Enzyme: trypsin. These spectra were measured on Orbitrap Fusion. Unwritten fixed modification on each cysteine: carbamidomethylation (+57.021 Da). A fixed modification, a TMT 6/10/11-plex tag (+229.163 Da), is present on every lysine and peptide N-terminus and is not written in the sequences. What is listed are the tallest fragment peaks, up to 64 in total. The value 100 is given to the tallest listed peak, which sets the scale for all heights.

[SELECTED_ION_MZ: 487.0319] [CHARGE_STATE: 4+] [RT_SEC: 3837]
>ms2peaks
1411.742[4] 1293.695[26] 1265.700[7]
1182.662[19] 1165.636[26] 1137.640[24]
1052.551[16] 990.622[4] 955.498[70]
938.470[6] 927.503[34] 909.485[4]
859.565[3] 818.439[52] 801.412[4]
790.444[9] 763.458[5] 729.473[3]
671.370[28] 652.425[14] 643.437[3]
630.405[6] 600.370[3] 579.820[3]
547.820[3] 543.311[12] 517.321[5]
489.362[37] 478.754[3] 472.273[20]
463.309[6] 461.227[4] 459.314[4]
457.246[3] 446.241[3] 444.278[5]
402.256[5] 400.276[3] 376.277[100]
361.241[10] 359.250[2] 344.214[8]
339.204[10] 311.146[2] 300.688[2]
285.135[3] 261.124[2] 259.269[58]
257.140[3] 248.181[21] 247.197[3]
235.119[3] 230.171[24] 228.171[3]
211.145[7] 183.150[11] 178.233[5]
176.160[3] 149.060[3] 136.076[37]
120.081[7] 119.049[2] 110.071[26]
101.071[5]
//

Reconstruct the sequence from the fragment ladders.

The precursor has m/z 487.0319 and charge 4+, which gives a neutral mass of 1944.098 Da.

Here is the y series, read from the C-terminus and starting from water plus a proton (19.018):
y1 376.277: +357.259 = K(+229.16)
y2 489.362: +113.085 = L/I
y3 652.425: +163.063 = Y
y? 990.622: +338.197 = unidentified residues
Remaining mass between the last y ion and MH+: 954.48 = unidentified residues

b series, reading in from the N-terminus, initial value a proton (1.007):
b1 344.214: +343.207 = N with the terminal +229.16
b2 472.273: +128.059 = Q
b3 543.311: +71.038 = A
b4 671.370: +128.059 = Q
b5 818.439: +147.069 = F
b6 955.498: +137.059 = H
b7 1052.551: +97.053 = P
b8 1165.636: +113.085 = L/I
b9 1293.695: +128.059 = Q
Gap between the last b ion and the whole peptide (MH+, less water): 633.40 = unidentified residues

The peptide comes out as NQAQFHPLQYLK, calculated mass 1944.099 Da. The mass differences alone cannot distinguish L from I.

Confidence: 99%
Peak labels: Q immonium = 101.071, H immonium = 110.071, F immonium = 120.081, Y immonium = 136.076, internal PL-CO = 183.150, internal PL = 211.145, cleaved tag = 230.171, internal HP = 235.119, internal FH-CO = 257.140, internal FH = 285.135, internal PLQ = 339.204, b1 = 344.214, y1-NH3 = 359.250, y1 = 376.277, a2 = 444.278, b2 = 472.273, y2 = 489.362, b3 = 543.311, y3 = 652.425, b4 = 671.370, y4-NH3 = 763.458, a5 = 790.444, b5-NH3 = 801.412, b5 = 818.439, a6 = 927.503, b6-NH3 = 938.470, b6 = 955.498, y6 = 990.622, b7 = 1052.551, a8 = 1137.640, b8 = 1165.636, a9 = 1265.700, b9 = 1293.695